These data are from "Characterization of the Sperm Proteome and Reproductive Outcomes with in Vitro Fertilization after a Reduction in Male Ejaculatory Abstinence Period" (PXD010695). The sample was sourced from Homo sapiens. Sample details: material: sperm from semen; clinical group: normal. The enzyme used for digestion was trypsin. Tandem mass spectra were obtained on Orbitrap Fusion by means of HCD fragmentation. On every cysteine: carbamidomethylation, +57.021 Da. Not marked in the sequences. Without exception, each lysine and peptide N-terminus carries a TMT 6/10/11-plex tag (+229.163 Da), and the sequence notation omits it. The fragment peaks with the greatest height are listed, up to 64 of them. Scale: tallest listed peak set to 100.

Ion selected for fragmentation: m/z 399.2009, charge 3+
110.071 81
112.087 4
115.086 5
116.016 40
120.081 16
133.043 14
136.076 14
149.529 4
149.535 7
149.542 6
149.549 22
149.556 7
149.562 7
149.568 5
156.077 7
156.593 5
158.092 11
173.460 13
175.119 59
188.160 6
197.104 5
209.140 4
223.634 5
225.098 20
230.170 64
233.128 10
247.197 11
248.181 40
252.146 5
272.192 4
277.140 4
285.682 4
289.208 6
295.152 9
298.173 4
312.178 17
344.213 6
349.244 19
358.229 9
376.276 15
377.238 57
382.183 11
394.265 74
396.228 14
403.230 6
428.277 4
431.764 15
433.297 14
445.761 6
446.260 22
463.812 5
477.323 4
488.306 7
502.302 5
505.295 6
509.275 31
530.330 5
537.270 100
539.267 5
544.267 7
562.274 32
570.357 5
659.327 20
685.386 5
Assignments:
imm(H) 110.07
imm(R-NH3) 112.09
imm(F) 120.08
imm(C(cam)) 133.04
imm(Y) 136.08
y2++ 156.59
y1-NH3 158.09
y1 175.12
int. SH-CO 197.10
int. SH 225.10
intact tag 230.17
y2-NH3 295.15
y2 312.18
a1 349.24
b1 377.24
y3-NH3 382.18
a2 509.28
b2 537.27
y4-H2O 544.27
y4 562.27
y5 659.33
Proposed sequence: FCPYSHR
Confidence in the match: 95%
Precursor mass error: +0.1 ppm | Share of listed intensity explained: 56% | Backbone bonds with an ion: 5 of 6 | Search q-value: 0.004 | Protein: Glutathione S-transferase omega-2 (GSTO2, Q9H4Y5) | Position in protein: 31-37 | Taxon: Homo sapiens | Order not shown by the fragments: Y4-S5